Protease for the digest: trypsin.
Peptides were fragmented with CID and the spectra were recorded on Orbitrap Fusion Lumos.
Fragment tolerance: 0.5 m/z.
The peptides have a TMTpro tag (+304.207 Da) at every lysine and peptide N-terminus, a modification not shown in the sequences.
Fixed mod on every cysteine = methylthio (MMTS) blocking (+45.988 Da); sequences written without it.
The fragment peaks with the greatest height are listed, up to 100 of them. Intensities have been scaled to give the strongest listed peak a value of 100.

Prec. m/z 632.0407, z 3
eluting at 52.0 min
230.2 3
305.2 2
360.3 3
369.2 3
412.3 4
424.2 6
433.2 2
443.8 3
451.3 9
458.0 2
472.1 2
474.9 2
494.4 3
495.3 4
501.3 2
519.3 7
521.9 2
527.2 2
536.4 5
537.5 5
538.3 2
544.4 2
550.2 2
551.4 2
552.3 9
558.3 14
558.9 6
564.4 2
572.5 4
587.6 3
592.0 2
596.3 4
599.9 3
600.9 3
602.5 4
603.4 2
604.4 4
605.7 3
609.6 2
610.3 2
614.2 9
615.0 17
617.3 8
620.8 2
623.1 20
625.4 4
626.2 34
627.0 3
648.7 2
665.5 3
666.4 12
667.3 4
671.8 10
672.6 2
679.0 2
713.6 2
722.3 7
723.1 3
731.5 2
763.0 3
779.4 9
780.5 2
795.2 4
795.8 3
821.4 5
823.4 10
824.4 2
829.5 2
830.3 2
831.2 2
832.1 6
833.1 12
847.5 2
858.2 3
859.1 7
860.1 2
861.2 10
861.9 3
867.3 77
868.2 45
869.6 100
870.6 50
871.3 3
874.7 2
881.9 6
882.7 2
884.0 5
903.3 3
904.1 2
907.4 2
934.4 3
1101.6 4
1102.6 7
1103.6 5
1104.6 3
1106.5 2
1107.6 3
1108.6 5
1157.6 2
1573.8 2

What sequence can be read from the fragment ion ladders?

Converting the precursor at m/z 632.0407 (3+) to neutral mass gives 1893.100 Da.

y ions in order from the C-terminus, measured from water plus a proton (19.018):
y1 451.3: +432.3 = K(+304.21)
y2 552.3: +101.0 = T
y3 666.4: +114.1 = N
y4 779.4: +113.0 = L/I
y5 907.4: +128.0 = Q
y7 1157.6: +250.2 = a mass that would fit C(+45.99) + T, or H + L/I, or S + Y
The last y ion falls 736.5 short of MH+, which corresponds to K(+304.21) with the terminal +304.21

Reading, N- to C-terminus: K(250.2 Da)QLNTK (unresolved stretches are given as masses). L = Leu or Ile.

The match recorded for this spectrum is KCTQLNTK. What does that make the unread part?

C(mmts)T weighs 250.045, for the gap of 250.2.
Peptide mass: 1893.100 Da (calculated).

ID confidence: 99%
Peak labels: 451.3 [y1] | 552.3 [y2] | 666.4 [y3] | 779.4 [y4] | 907.4 [y5] | 1157.6 [y7] | 558.3 [b4 2+] | 615.0 [b5 2+] | 671.8 [b6 2+] | 626.2 [p-H2O 3+] | 667.3 [y3 13C] | 780.5 [y4 13C]